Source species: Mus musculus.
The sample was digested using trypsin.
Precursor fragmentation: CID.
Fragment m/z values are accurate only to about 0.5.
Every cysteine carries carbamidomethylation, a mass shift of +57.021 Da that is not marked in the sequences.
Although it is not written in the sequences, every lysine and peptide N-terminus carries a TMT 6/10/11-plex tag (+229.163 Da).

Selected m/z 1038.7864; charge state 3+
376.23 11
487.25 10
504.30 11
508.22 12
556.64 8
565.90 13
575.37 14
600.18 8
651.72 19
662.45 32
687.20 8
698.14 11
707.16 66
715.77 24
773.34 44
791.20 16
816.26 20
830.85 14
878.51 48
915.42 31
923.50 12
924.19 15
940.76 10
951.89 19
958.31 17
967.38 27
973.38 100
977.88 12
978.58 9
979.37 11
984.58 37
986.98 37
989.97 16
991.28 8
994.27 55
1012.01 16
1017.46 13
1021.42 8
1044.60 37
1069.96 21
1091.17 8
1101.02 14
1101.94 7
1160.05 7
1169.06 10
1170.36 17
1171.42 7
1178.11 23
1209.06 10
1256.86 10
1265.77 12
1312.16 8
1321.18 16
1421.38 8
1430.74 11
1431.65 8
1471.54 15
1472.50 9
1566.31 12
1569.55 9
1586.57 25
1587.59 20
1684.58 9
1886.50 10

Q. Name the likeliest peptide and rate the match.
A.
#1 EQLSEVEGS[Phospho]GEDDQGDDHSESAQK (99%)

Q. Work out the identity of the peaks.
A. 878.51 y6; 773.34 y12²⁺; 1044.60 b7; 986.98 y17-H3PO4²⁺; 662.45 y4; 915.42 b6; 715.77 y11²⁺; 1178.11 b20-H3PO4²⁺; 1069.96 b18-H3PO4²⁺; 816.26 b5; 651.72 y10²⁺; 958.31 y16-H3PO4²⁺; 1321.18 b23-H3PO4²⁺; 791.20 y5; 924.19 y15²⁺; 575.37 y3; 830.85 y13²⁺; 565.90 y8²⁺; 508.22 y7²⁺; 1265.77 y22-H3PO4²⁺; 376.23 y1; 1430.74 y11; 504.30 y2; 487.25 b2; 1256.86 b22-H3PO4²⁺; 1209.06 y21-H3PO4²⁺; 1684.58 b13; 1569.55 b12; 687.20 b4; 600.18 b3; 1431.65 y11 isotope

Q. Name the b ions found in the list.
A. b2, b3, b4, b5, b6, b7, b12 and b13.

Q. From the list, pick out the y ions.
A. y1, y2, y3, y4, y5, y6, y7, y8, y10, y11, y12, y13 and y15.